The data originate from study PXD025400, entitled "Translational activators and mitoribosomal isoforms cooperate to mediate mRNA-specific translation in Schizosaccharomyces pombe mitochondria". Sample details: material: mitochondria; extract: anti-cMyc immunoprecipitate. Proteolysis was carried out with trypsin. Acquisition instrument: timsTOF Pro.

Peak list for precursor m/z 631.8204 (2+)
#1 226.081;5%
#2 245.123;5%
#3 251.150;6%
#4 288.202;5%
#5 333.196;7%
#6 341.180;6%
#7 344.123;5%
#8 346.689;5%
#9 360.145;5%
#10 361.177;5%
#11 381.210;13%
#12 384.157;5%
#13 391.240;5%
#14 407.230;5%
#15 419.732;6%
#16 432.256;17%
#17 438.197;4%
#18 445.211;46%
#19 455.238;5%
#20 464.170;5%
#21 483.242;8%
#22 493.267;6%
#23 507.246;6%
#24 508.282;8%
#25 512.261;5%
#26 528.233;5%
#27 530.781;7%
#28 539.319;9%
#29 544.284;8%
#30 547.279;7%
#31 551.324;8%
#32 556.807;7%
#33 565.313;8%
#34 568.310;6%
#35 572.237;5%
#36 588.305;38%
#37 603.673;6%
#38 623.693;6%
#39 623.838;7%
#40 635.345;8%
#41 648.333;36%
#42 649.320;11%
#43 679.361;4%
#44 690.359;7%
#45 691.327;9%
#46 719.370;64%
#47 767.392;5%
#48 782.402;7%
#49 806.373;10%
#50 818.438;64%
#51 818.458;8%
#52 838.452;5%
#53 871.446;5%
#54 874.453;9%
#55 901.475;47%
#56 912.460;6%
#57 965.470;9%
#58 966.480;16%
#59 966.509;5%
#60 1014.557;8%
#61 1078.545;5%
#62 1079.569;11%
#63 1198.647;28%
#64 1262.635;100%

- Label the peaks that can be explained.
  * 432.256 = y4
* 547.279 = y5
* 648.333 = y6
* 719.370 = y7
* 818.438 = y8
* 965.470 = y9
* 483.242 = y9++
* 1078.545 = y10
* 588.305 = y11++
* 445.211 = b4
* 544.284 = b5
* 245.123 = y2-NH3
* 901.475 = y9-CH4SO
* 1014.557 = y10-CH4SO
* 530.781 = y10-H2O++
* 381.210 = b4-CH4SO
* 767.392 = b8-CH4SO
* 912.460 = b9-H2O
* 1262.635 = parent

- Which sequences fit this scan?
  SPIM(ox)VATDVASR
Certainty: firm, 99%
Alternative assignments: nothing close

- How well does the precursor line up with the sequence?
  Computed m/z 631.8241, giving -5.8 ppm error.

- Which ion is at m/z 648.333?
  The m/z 648.333 peak is y6, meaning the last 6 residues (TDVASR), charge 1+.

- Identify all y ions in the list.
  y4, y5, y6, y7, y8, y9, y10 and y11.